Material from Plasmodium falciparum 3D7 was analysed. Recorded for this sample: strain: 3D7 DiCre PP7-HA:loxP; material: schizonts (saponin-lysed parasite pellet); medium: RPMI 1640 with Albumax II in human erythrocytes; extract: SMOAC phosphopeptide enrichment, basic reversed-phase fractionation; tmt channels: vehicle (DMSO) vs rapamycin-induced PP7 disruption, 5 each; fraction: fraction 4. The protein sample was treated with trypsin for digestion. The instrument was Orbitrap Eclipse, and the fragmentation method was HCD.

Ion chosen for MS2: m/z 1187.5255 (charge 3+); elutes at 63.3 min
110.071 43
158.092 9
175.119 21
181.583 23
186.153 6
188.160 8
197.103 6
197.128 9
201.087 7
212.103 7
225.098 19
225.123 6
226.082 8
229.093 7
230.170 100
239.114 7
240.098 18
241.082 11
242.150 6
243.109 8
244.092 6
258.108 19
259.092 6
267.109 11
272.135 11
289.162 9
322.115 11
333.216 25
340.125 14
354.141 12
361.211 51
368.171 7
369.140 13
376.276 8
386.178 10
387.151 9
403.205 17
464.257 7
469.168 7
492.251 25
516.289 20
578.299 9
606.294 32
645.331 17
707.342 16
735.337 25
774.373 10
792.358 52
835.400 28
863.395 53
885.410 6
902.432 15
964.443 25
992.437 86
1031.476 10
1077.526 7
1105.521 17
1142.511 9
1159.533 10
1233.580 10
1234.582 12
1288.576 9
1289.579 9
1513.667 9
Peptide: [TMT6plex]-MMNEGAEIQMNQGGNVDSHEQEQEEINNR
P(correct): 99%
Formula: C138[13C]4H227N44[15N]O56S3
Intensity explained: 92%
Bond coverage: 19 of 28
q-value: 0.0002
Peak identities: 110.071 H immonium, 158.092 y_1-NH3, 175.119 y_1, 197.103 internal SH-CO, 201.087 internal AE, 225.098 internal SH, 226.082 internal NE-H2O, 229.093 internal NN, 230.170 cleaved tag, 239.114 internal HE-CO, 240.098 internal EQ-H2O, 241.082 internal EE-H2O, 242.150 internal IQ, 243.109 internal NQ, 244.092 internal NE, 258.108 internal EQ, 259.092 internal EE, 267.109 internal HE, 272.135 y_2-NH3, 289.162 y_2, 322.115 internal DSH-H2O, 333.216 a_1, 340.125 internal DSH, 354.141 internal SHE, 361.211 b_1, 369.140 internal EQE-H2O, 386.178 y_3-NH3, 387.151 internal EQE, 403.205 y_3, 464.257 a_2, 469.168 internal DSHE, 492.251 b_2, 516.289 y_4, 578.299 a_3, 606.294 b_3, 645.331 y_5, 707.342 a_4, 735.337 b_4, 774.373 y_6, 792.358 b_5, 835.400 a_6, 863.395 b_6, 885.410 y_7-NH3, 902.432 y_7, 964.443 a_7, 992.437 b_7, 1031.476 y_8, 1077.526 a_8, 1105.521 b_8, 1142.511 y_9-NH3, 1159.533 y_9, 1233.580 b_9, 1234.582 b_9 iso1, 1288.576 y_10, 1289.579 y_10 iso1